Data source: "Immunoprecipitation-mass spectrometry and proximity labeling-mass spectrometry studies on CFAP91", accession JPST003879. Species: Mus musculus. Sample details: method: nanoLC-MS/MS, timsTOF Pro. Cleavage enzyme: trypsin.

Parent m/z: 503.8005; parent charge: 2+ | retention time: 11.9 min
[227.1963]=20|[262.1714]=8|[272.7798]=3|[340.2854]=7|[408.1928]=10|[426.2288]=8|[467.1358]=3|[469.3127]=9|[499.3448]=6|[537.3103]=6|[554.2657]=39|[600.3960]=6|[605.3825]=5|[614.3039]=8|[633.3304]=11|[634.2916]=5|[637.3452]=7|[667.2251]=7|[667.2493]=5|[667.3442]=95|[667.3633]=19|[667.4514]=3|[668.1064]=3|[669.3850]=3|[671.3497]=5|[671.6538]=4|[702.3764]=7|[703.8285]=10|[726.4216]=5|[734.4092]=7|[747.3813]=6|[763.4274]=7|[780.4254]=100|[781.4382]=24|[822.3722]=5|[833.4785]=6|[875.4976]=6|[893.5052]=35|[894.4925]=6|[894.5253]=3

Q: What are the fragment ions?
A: 554.27 [y4+]; 667.34 [y5+ +L]; 780.43 [y6+ +I]; 893.51 [y7+ +L]; 408.19 [y3-NH3+]; 875.50 [y7-H2O+]

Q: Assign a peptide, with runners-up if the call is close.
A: LLILEYSR
P(correct): 0.99